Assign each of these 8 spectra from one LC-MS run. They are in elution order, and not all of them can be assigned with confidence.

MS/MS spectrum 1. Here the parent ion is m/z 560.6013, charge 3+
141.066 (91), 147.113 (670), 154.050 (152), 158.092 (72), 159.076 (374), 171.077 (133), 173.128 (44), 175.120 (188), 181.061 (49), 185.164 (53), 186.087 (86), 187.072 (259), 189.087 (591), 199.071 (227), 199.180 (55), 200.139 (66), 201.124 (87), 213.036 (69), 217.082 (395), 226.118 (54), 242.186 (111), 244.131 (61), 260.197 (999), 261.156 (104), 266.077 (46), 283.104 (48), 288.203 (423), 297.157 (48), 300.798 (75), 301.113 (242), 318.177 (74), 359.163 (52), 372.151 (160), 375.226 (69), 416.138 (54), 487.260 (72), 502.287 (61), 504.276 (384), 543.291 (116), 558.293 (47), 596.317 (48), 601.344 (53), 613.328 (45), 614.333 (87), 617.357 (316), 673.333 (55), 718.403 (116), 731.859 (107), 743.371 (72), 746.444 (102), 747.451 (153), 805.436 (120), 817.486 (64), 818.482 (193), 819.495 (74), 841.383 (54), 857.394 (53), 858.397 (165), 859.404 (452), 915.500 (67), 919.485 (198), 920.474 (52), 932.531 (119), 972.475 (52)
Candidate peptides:
1) SEADNDKNSTISELR as its M+1 isotope (secure, 99%)
Explained intensity: 38%; Protein: Desmoplakin (Dsp, F1LMV6); Protein's organism: Rattus norvegicus
Peak labels:
ion	m/z
a2	189.087
y2	288.203
b2	217.082
y4	504.276
y5	617.357
internal ADN	301.113
b2-H2O	199.071
y8	919.485
y1	175.120
b7-NH3++	372.151
y7	805.436
y6	718.403
y13++	731.859
y4-NH3	487.260
y1-NH3	158.092
y4-NH3++	244.131
internal ADND	416.138

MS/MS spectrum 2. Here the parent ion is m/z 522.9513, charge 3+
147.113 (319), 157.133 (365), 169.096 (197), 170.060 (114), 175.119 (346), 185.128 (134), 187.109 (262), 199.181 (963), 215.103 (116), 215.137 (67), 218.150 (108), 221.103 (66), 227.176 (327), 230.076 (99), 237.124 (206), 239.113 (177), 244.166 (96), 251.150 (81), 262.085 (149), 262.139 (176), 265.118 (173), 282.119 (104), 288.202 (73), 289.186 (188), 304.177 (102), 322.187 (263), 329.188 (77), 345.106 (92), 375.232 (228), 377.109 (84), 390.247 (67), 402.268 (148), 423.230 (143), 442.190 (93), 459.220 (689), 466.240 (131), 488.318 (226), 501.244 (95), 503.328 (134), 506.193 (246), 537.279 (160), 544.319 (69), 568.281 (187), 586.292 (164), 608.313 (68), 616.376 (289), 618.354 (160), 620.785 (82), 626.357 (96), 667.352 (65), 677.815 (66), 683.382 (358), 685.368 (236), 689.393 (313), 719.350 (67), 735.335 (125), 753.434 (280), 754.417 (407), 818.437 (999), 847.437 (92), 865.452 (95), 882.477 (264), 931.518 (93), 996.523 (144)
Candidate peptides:
1) AIHTYVQAGSHIAAK (secure, 99%)
Explained intensity: 30%; Protein: Catalase (Cat, P04762); Protein's organism: Rattus norvegicus
Peak labels:
ion	m/z
y8	754.417
a2	157.133
y7	683.382
y1	147.113
y9	882.477
b3	322.187
b6	685.368
y3	289.186
b5-H2O	568.281
b5	586.292
y4	402.268
b4	423.230
b2	185.128
y2	218.150
internal GSH	282.119
b3-H2O	304.177
y6	626.357
internal HTYV	501.244
y9-NH3	865.452
b6-H2O	667.352

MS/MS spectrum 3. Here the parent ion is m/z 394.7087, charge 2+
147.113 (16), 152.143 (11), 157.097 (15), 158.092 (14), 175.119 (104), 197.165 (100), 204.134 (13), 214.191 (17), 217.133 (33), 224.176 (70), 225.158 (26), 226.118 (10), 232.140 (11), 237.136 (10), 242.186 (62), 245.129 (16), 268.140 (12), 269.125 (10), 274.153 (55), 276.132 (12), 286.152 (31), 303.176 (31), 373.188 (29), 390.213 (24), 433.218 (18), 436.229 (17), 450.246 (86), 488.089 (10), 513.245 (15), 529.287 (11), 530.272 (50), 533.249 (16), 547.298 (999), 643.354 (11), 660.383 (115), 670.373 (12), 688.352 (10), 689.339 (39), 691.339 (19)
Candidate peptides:
1) VGVN[Ammonia-loss]GFGR (uncertain, 40%)
Peak labels:
ion	m/z
y1	175.119
y7	689.339
y4	436.229
y5	533.249
b2	157.097
y1-NH3	158.092
y2	232.140

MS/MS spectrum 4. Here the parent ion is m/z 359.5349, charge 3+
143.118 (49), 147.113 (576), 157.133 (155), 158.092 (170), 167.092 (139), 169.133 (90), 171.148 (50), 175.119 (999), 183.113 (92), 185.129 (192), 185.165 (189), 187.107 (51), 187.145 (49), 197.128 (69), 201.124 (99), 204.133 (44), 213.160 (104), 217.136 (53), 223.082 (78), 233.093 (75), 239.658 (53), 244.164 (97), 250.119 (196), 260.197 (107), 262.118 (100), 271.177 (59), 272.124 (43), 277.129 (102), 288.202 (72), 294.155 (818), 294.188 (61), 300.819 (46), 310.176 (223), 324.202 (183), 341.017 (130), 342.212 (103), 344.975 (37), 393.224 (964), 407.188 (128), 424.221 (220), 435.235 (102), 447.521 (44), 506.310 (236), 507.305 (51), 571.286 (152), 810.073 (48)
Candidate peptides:
1) VH[Carbamidomethyl]VIFNYK (uncertain, 50%)
2) [Carbamidomethyl]-VHVIFNYK (outside chance, 25%)
Localization is not certain.
Peak labels, taking the likeliest candidate:
ion	m/z
b3	393.224
b2	294.155
y1	147.113
b4	506.310
y2	310.176
y3	424.221
internal VI-CO	185.165
y4	571.286
y3-NH3	407.188
internal VI	213.160
internal FN	262.118

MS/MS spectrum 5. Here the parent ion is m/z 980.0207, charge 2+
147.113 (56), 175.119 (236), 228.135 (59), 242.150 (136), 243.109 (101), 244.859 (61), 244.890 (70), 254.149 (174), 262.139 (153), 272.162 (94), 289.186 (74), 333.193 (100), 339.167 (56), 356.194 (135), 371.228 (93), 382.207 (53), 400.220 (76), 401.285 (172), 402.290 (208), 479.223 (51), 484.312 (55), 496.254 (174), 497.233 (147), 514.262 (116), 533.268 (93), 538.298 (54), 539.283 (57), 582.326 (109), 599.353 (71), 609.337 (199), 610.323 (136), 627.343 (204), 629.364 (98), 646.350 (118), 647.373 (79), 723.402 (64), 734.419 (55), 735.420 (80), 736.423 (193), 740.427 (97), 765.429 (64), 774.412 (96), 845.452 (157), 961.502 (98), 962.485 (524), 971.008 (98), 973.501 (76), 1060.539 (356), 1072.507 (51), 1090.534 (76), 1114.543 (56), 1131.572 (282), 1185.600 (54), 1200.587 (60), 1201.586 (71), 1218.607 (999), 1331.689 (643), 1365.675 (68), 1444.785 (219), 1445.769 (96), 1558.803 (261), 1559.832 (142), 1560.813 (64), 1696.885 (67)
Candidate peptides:
1) ASLQNLLSASQAQLRDDK as its M+1 isotope (secure, 99%)
Explained intensity: 65%; Protein: Fumarylacetoacetase (Fah, P25093); Protein's organism: Rattus norvegicus
Peak labels:
ion	m/z
y11	1218.607
y12	1331.689
y9	1060.539
y10	1131.572
y14	1558.803
y13	1444.785
b6	627.343
b6-H2O	609.337
b5-H2O	496.254
b3-H2O	254.149
y7	845.452
y2	262.139
b5-NH3	497.233
b6-NH3	610.323
internal LQ	242.150
internal LQN	356.194
y5	646.350
b5	514.262
internal QN	243.109
precursor-NH3++	971.008
b7	740.427
y6	774.412
b3	272.162
y4	533.268
b4	400.220
y8	973.501
a6	599.353
y11-NH3	1201.586
b16	1696.885
b7-NH3	723.402
y11-H2O	1200.587
internal NL	228.135
y1	147.113
y10-NH3	1114.543
b4-H2O	382.207

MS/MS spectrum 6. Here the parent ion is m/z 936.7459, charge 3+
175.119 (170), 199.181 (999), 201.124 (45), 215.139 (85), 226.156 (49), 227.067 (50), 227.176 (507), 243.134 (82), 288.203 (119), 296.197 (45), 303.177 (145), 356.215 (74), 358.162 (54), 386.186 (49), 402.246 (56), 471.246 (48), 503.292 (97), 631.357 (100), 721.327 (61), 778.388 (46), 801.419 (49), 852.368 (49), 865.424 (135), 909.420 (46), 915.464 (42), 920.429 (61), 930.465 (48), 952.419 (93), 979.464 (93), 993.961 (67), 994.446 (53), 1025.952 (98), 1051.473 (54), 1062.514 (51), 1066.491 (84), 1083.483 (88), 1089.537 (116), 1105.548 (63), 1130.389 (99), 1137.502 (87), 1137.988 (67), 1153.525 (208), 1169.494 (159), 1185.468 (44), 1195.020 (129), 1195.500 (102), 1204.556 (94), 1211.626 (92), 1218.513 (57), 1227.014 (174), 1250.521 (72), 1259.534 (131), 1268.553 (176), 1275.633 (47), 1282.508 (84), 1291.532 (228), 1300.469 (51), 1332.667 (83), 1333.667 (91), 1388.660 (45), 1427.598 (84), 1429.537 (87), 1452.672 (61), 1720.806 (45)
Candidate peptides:
1) LLEDGDDFSLNDALDSSNSM[Oxidation]QTVQR plus a sodium ion in place of a proton (+21.982 Da), site not determined (probable, 90%)
Protein: Keratin, type I cytoskeletal 18 (Krt18, Q5BJY9); Protein's organism: Rattus norvegicus
Peak labels:
ion	m/z
a2	199.181
b2	227.176
y23++	1291.532
y10	1153.525
y11	1268.553
y22++	1227.014
y1	175.119
y21++	1169.494
y2	303.177
y7	865.424
y23-CH4SO++	1259.534
y5	631.357
y18++	1025.952
y4	503.292
y11-CH4SO	1204.556
y17++	952.419
y8	979.464
y19++	1083.483
y21-CH4SO++	1137.502
internal LE-CO	215.139
b13	1427.598
y23-H2O++	1282.508
y9	1066.491
internal LE	243.134
b3	356.215
y18-CH4SO++	993.961
y13	1452.672
y17-CH4SO++	920.429
y22-NH3++	1218.513
y3	402.246
internal LED	358.162
y19-CH4SO++	1051.473
y7-CH4SO	801.419
y15++	852.368
b4	471.246
y6	778.388
internal SL	201.124
y8-CH4SO	915.464

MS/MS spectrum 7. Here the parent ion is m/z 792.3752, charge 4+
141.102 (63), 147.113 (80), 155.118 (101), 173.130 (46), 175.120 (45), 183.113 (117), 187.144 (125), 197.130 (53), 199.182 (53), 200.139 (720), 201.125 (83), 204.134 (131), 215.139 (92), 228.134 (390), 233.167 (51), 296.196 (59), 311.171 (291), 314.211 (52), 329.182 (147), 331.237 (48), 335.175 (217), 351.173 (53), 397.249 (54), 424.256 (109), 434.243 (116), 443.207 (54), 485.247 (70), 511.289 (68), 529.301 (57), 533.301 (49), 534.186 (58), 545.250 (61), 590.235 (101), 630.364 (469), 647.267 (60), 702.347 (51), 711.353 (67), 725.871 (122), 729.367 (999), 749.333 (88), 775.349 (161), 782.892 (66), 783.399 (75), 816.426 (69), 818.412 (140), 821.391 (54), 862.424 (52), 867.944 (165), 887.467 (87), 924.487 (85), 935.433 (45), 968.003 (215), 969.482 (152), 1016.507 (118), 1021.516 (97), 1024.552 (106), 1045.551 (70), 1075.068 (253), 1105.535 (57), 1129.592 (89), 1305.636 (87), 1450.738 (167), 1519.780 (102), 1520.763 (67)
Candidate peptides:
1) FLSHC[Trioxidation]LLVTLAC[Carbamidomethyl]HHPGDFTPAMHASLDK (outside chance, 25%)
Peak labels:
ion	m/z
y9	969.482
b6	749.333
y1	147.113
b4	485.247
b7	862.424
a2	233.167
y5	533.301

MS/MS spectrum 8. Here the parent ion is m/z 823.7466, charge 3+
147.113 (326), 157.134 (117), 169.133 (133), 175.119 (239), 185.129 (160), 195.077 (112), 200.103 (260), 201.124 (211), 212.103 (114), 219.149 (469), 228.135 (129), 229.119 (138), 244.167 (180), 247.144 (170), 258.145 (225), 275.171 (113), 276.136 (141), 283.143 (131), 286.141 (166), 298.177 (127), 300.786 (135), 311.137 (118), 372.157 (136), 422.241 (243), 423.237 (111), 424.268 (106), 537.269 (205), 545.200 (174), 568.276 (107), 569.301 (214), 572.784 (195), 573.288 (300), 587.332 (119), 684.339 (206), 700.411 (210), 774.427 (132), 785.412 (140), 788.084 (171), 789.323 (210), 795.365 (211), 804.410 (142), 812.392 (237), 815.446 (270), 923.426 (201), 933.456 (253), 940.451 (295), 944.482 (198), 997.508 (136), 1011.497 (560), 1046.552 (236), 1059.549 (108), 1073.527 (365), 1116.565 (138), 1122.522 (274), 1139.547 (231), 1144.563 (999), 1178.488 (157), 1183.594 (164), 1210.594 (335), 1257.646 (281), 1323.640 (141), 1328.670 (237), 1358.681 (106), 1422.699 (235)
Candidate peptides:
1) RPAVYIDEEALAQAQQDFFQK as its M+2 isotope (secure, 99%)
Explained intensity: 62%; Protein: Laforin (Epm2a, Q91XQ2); Protein's organism: Rattus norvegicus
Peak labels:
ion	m/z
b10	1144.563
y8	1011.497
b9	1073.527
y10	1210.594
y1	147.113
b10++ iso1	573.288
y7	940.451
b11	1257.646
y9-NH3	1122.522
b7	815.446
internal AQ	200.103
y3	422.241
y6	812.392
b12	1328.670
y9	1139.547
y2-NH3	258.145
y4	569.301
internal ID-CO	201.124
y6-NH3	795.365
b6	700.411
y5	684.339
b9++	537.269
y7-NH3	923.426
b8	944.482
b10++	572.784
internal AL	185.129
internal FQ	276.136
internal ID	229.119
a10	1116.565
b5	587.332
internal AL-CO	157.134
y2	275.171
b4	424.268

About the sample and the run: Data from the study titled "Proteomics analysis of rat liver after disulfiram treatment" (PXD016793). The origin of the sample is Rattus norvegicus. Protease used: trypsin. Instrument: Q Exactive, HCD.